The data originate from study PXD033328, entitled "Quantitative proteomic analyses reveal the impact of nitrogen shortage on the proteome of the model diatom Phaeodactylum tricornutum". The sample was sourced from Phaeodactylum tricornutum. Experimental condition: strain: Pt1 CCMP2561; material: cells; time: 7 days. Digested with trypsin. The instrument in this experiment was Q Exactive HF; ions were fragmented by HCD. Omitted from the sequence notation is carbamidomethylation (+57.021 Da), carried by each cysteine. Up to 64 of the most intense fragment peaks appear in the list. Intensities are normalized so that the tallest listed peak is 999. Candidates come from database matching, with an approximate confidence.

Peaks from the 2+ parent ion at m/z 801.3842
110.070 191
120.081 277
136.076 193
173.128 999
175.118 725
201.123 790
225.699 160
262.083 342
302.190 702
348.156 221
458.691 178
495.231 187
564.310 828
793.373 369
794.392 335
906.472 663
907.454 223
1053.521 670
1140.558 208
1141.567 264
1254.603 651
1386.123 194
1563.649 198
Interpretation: SIM[Oxidation]NSFINDIFER
Probability: 99%
Close rivals: none close
Modified residues: oxidation on M3
Molecular formula: C70H108N18O23S
Calculated monoisotopic mass: 1600.7555 Da
Precursor mass error: -1.1 ppm
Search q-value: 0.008
Protein match: Histone H2B (PTTT1_LOCUS53514, A0A8J9X8R4)
Residues: 52-64
Protein's organism: Phaeodactylum tricornutum
Measured neutral mass: 1600.754 Da
Termini: one end was not made by the enzyme
Matched peaks:
mz,ion
120.08,immonium F
173.13,a2
175.12,y1
201.12,b2
262.08,internal-M[Oxidation]N
348.16,b3
564.31,y4
793.37,y6
906.47,y7
1053.52,y8
1140.56,y9
1141.57,y9 M+1
1254.60,y10